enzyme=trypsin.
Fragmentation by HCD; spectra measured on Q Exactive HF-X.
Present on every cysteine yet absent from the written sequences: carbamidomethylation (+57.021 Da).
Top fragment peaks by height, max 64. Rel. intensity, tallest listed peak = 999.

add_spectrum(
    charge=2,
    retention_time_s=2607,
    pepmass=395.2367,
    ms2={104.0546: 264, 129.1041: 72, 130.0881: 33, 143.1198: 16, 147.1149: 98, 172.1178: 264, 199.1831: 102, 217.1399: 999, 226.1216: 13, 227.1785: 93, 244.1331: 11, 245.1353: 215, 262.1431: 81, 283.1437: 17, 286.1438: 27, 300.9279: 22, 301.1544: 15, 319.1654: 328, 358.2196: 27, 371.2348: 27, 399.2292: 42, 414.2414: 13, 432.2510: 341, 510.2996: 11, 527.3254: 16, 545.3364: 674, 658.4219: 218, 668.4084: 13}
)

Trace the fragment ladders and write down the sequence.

In neutral form, the 2+ precursor at m/z 395.2367 has a mass of 788.459 Da.

Series: y; read from: C-terminus; start: water plus a proton (19.018):
y1 147.1149: +128.0971 = K
y2 262.1431: +115.0282 = D
y3 319.1654: +57.0223 = G
y4 432.2510: +113.0856 = L/I
y5 545.3364: +113.0854 = L/I
y6 658.4219: +113.0855 = L/I
From the end of the y ladder to the whole peptide (MH+): 131.04 = M

b ions read from the N-terminal end; the starting point is a proton (1.007):
b2 245.1353: +244.1280 = a gap that fits F + P, or L/I + M (order open)
b3 358.2196: +113.0843 = L/I

Matched to MIILGDK, 788.447 Da calc. The steps do not tell L from I, so the letters chosen there are not shown by the ladders.

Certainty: confident
Fragment assignments:
| m/z | ion |
|---|---|
| 104.0546 | imm(M) |
| 129.1041 | y1-H2O |
| 130.0881 | y1-NH3 |
| 147.1149 | y1 |
| 199.1831 | II-CO internal |
| 217.1399 | a2 |
| 227.1785 | II internal |
| 244.1331 | y2-H2O |
| 245.1353 | b2 |
| 262.1431 | y2 |
| 286.1438 | LGD internal |
| 301.1544 | y3-H2O |
| 319.1654 | y3 |
| 358.2196 | b3 |
| 399.2292 | ILGD internal |
| 414.2414 | y4-H2O |
| 432.2510 | y4 |
| 527.3254 | y5-H2O |
| 545.3364 | y5 |
| 658.4219 | y6 |